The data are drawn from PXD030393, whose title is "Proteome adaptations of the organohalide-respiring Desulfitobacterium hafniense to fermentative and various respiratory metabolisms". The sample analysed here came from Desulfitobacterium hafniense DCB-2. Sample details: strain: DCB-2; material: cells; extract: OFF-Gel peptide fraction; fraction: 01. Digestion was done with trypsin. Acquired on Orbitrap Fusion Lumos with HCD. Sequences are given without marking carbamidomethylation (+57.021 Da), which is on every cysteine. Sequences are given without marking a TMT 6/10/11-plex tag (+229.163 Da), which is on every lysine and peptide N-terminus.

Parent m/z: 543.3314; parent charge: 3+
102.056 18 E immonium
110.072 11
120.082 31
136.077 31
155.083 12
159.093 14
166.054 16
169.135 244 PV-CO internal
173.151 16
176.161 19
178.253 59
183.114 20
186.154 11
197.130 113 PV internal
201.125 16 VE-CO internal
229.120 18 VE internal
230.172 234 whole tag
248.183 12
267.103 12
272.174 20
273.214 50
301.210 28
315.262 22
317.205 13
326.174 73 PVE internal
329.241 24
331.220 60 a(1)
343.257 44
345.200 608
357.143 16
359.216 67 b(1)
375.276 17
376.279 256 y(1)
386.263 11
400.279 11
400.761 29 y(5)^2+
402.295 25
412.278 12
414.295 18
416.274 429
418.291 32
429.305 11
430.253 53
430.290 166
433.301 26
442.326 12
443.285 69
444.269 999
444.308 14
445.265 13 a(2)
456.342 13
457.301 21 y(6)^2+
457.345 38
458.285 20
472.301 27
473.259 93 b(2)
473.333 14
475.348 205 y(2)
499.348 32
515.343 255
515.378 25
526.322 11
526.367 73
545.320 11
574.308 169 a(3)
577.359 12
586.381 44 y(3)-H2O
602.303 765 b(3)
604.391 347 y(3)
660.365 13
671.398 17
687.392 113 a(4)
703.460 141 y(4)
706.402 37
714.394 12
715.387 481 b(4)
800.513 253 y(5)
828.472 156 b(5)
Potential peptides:
#1 ENEIIPVEVK	0.99
Mods: only the fixed ones
Theoretical neutral mass: 1626.9598 Da
Precursor error: +7.7 ppm
Matched intensity: 52%
Cleavages seen: 9 of 9
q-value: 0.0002
Taxon: Desulfitobacterium hafniense